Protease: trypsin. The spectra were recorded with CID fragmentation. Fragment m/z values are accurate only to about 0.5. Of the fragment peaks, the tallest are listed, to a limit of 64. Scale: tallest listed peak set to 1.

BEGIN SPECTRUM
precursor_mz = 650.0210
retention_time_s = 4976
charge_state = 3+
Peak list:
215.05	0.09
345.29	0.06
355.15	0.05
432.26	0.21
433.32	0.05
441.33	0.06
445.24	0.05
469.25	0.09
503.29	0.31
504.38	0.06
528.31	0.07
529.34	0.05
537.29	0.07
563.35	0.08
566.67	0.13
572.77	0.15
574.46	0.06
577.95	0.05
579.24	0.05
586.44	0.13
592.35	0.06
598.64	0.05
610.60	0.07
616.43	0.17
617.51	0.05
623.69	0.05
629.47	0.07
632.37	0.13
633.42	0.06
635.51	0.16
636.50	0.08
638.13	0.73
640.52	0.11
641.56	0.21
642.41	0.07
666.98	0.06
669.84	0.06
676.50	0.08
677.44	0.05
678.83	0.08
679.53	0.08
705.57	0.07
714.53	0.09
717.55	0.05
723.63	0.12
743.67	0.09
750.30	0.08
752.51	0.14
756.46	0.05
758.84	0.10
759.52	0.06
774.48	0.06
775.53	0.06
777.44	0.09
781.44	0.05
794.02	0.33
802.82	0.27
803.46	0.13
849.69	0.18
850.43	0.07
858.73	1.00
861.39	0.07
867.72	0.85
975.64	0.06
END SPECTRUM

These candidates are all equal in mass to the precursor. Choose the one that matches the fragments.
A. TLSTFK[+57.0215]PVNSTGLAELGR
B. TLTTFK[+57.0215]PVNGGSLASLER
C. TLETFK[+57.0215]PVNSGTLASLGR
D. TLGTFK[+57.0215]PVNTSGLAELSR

C, which is TLETFK[+57.0215]PVNSGTLASLGR.

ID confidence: probable, 90%
Fragment ions:
- b2, 215.05
- y3, 345.29
- y4, 432.26
- y4 isotope, 433.32
- b4, 445.24
- y5, 503.29
- y5 isotope, 504.38
- y12²⁺, 586.44
- b5, 592.35
- y6 or b11²⁺, 616.43
- b12²⁺, 666.98
- y13²⁺, 678.83
- b13-H2O²⁺, 714.53
- y7, 717.55
- b13²⁺, 723.63
- y14²⁺, 752.51
- y8-H2O, 756.46
- b14²⁺, 758.84
- y8, 774.48
- b6, 777.44
- y15²⁺ or b15²⁺, 802.82
- b16²⁺ or y16-H2O²⁺, 858.73
- y9, 861.39
- y16²⁺, 867.72
- y10, 975.64